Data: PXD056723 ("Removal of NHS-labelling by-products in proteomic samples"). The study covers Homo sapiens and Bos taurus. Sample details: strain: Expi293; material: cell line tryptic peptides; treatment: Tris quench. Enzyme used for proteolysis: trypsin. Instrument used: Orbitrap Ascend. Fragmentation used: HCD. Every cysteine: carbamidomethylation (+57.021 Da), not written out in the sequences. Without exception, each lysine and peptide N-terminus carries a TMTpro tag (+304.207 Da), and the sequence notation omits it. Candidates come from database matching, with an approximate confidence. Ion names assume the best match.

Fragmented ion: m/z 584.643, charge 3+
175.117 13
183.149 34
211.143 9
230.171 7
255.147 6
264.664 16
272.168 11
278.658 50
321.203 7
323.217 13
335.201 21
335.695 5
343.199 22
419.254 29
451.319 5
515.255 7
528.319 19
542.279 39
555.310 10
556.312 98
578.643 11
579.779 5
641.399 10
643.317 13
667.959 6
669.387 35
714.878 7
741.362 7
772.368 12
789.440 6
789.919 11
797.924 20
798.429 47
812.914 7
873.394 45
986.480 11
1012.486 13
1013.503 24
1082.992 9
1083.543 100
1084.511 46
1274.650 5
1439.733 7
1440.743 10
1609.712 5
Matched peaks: 175.12 y1 +R, 272.17 y2 +P, 343.20 y3 +A, 515.26 y5 +GD, 643.32 y6 +Q, 772.37 y7 +E, 873.39 y8 +T, 986.48 y9 +I, 1083.54 y10 +P, 542.28 y10^2+, 419.25 b1 +N, 556.31 b2 +H, 278.66 b2^2+, 669.39 b3 +I, 335.20 b3^2+, 555.31 b7^2+, 255.15 y2-NH3, 528.32 a2, 641.40 a3, 578.64 p-H2O^3+, 183.15 int. IP-CO, 211.14 int. IP
Potential peptides:
1) NHIPITEQGDAPR (prob. 0.99)
Calculated mass: 1750.9287 Da; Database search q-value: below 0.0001; Protein: Gem-associated protein 6 (GEMIN6, Q8WXD5); Precursor neutral mass: 1750.907 Da